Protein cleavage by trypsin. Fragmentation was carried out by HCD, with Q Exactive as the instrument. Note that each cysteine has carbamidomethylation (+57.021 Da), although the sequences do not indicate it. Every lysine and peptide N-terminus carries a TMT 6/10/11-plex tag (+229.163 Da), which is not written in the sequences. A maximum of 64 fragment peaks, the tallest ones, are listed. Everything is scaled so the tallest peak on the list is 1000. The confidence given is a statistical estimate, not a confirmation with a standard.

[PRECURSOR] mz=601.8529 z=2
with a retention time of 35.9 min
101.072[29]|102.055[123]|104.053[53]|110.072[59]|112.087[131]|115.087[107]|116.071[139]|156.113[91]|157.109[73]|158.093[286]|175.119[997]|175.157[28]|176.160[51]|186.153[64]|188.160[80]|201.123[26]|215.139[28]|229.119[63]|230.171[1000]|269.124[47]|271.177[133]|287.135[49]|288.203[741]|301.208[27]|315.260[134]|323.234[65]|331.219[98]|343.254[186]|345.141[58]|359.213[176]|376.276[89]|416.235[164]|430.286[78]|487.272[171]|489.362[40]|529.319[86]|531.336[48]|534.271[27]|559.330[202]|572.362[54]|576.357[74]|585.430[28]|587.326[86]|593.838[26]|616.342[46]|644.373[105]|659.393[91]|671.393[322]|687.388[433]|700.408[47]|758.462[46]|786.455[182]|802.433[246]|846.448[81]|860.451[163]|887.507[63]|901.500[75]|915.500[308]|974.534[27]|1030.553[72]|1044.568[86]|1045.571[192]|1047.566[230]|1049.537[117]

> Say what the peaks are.
230.171 -> intact tag, 175.119 -> y1, 288.203 -> y2, 687.388 -> b4, 915.500 -> b6, 158.093 -> y1-17, 559.330 -> b3, 343.254 -> b1, 786.455 -> b5, 860.451 -> y7, 315.260 -> a1, 271.177 -> y2-17, 112.087 -> immonium R-17, 102.055 -> immonium E, 644.373 -> y5, 659.393 -> a4, 430.286 -> b2, 157.109 -> y1-18, 887.507 -> a6, 229.119 -> int VE, 345.141 -> int SEQ, 531.336 -> a3, 758.462 -> a5, 101.072 -> immonium Q, 201.123 -> int VE-28

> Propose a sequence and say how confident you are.
LSEQVELR - confident, 99%

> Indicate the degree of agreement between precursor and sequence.
With a calculated m/z of 601.8507, the error comes to +3.6 ppm.

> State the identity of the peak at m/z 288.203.
Peak m/z 288.203 -> y2: the last 2 residues (LR), charge 1+.

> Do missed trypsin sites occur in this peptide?
Zero.